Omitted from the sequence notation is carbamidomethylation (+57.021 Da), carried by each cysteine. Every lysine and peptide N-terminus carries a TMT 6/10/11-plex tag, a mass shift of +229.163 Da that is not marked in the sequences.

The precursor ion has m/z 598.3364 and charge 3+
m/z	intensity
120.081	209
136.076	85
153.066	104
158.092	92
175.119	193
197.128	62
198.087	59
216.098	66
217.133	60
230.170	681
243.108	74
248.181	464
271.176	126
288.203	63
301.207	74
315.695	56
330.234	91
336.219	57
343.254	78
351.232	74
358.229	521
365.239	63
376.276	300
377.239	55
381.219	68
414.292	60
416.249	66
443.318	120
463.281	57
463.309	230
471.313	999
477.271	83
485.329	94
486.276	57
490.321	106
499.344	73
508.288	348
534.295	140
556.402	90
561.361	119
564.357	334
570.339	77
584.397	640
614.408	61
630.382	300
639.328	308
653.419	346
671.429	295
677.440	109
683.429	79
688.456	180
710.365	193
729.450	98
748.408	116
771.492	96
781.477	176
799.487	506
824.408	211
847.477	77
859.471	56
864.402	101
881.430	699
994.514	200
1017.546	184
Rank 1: QLLSQIGNAMGYIR
Confidence in the match: 99%
Could also be: none
Mods: only the fixed ones
Molecular formula: C76[13C]4H134N21[15N]O22S
Calculated monoisotopic mass: 1791.9868 Da
Precursor error: +0.3 ppm
Observed mass: 1791.987 Da
Residues the ladder does not order: G11-Y12
Fragment ions: 471.313 is b_2; 881.430 is y_8; 230.170 is tag ion; 584.397 is b_3; 358.229 is b_1; 799.487 is b_5; 508.288 is y_4; 653.419 is b_4-H2O; 639.328 is y_5; 671.429 is b_4; 824.408 is y_7; 994.514 is y_9; 175.119 is y_1; 710.365 is y_6; 781.477 is b_5-H2O; 271.176 is y_2-NH3; 443.318 is a_2; 864.402 is y_8-NH3; 771.492 is a_5; 158.092 is y_1-NH3; 330.234 is a_1; 556.402 is a_3; 136.076 is Y immonium; 243.108 is internal GNA; 216.098 is internal SQ; 288.203 is y_2; 198.087 is internal SQ-H2O

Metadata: organism=Rattus norvegicus. Sample details: material: whole brain. Proteins were proteolysed with trypsin. Peptides were fragmented with HCD and the spectra were recorded on Orbitrap Fusion.